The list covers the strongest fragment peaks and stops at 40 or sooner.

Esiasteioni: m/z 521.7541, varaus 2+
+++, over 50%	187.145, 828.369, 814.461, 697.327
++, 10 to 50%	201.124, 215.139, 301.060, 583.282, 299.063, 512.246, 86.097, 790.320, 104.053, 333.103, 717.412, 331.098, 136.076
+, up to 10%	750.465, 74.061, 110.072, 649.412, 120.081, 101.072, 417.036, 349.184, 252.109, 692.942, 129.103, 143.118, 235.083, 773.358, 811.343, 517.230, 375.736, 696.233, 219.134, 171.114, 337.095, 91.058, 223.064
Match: TLMNAYSSR
Reliability: 99%
Precursor error: +2.2 ppm
Protein's organism: Homo sapiens
Stretches of unproven order: T1-L2, S7-R9
Assignments: a1 = 74.061 | imm. L/I = 86.097 | imm. M = 104.053 | imm. Y = 136.076 | a2 = 187.145 | b2 = 215.139 | y3 = 349.184 | y4 = 512.246 | y5 = 583.282 | y6 = 697.327 | y7-17 = 811.343 | y7 = 828.369

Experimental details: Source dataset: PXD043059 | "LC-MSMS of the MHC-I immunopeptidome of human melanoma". The origin of the sample is Homo sapiens. Recorded for this sample: extract: MHC class I immunoprecipitated peptides. There was no protease digestion in this experiment. The mass spectrometer used for acquisition was orbitrap.